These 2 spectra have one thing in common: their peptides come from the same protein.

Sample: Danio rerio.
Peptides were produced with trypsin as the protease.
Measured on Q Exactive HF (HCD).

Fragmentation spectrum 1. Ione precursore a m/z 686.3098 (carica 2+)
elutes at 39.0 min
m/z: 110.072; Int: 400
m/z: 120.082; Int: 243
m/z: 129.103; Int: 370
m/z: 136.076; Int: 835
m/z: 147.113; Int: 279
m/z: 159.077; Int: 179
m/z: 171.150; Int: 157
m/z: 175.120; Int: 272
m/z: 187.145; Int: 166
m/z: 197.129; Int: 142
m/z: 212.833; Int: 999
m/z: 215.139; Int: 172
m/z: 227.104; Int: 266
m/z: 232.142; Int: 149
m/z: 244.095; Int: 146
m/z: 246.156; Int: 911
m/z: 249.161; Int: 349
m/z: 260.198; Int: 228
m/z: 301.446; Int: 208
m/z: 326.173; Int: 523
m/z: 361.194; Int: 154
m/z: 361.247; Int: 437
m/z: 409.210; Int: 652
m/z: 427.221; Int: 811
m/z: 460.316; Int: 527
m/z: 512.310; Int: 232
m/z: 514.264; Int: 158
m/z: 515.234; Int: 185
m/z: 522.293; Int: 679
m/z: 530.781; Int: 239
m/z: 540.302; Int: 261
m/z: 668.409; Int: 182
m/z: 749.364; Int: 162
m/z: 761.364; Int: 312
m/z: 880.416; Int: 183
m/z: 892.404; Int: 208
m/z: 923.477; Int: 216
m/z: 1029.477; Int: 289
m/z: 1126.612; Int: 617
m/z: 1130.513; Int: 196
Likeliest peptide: GEGVHMWDVEGR
Confidence: very strong
Marked peaks: Imm-H 110.07, a2 159.08, y1 175.12, y2 232.14, b3 244.10, y8++ 515.23, y6 761.36, y7 892.40, y8 1029.48

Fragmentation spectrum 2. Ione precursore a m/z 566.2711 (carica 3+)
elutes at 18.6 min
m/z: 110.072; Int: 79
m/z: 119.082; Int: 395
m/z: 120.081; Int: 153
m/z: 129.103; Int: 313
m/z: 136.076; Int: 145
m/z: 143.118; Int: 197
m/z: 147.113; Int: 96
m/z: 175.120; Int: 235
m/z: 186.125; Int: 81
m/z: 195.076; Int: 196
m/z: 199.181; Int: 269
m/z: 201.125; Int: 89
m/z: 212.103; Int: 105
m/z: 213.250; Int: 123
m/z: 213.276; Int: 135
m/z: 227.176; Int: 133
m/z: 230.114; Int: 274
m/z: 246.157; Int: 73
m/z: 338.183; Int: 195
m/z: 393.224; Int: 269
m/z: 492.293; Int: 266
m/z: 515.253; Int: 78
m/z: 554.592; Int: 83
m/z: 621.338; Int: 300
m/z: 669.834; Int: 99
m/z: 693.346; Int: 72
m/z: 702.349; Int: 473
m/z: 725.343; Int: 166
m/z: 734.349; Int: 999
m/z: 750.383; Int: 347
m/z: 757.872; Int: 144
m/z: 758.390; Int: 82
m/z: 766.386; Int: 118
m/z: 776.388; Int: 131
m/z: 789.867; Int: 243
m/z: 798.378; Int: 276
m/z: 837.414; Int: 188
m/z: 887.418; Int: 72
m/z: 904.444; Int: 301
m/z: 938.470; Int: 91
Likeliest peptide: TQERPM(+15.99)TSEEVFAR
Confidence: very strong
Marked peaks: Imm-F 120.08, y1 175.12, b2-H2O 212.10, b2 230.11, y2 246.16, y3 393.22, y4 492.29, b4 515.25, y5 621.34, y11++ 669.83, y12-CH4SO++ 702.35, y12-H2O++ 725.34, y12++ 734.35, y6 750.38, y13-CH4SO++ 766.39, y13-NH3++ 789.87, y13++ 798.38, y7 837.41, y8 938.47

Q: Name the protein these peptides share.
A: Ornithine aminotransferase, mitochondrial isoform X1 (oat, A0AC58GW67).

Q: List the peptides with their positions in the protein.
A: TQERPMTSEEVFAR (38-51), GEGVHMWDVEGR (70-81).

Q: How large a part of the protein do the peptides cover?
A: Residue count: 26 covered of 444 total (6%).